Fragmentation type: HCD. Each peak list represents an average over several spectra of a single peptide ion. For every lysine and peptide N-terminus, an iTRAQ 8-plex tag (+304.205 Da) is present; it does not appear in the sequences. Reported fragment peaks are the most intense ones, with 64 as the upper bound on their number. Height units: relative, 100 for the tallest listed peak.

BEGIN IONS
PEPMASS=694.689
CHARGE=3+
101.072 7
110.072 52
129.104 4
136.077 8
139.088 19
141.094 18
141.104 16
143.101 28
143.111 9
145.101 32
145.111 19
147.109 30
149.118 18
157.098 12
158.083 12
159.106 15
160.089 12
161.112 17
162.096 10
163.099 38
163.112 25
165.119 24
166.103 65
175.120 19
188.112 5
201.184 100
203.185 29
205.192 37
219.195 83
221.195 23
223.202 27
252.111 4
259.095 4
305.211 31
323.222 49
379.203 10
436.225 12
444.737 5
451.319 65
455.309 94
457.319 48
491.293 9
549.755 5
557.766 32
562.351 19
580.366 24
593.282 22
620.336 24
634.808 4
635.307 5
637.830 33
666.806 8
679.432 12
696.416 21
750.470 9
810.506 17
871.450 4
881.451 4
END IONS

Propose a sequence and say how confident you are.
1. WEHNQDAM[+15.9949]AVEK | 99%

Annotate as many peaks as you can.
451.32 y1 | 580.37 y2 | 679.43 y3 | 750.47 y4 | 491.29 b1 | 620.34 b2 | 379.20 b3++ | 871.45 b4 | 436.23 b4++ | 557.77 b6++ | 593.28 b7++ | 666.81 b8++ | 562.35 y2-H2O | 101.07 imm(Q) | 110.07 imm(H) | 305.21 cleaved tag

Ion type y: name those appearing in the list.
y1, y2, y3 and y4.

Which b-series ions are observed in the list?
b1, b2, b3, b4, b6, b7 and b8.

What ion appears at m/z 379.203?
That peak, m/z 379.203, is b3++: the first 3 residues (WEH), charge 2+.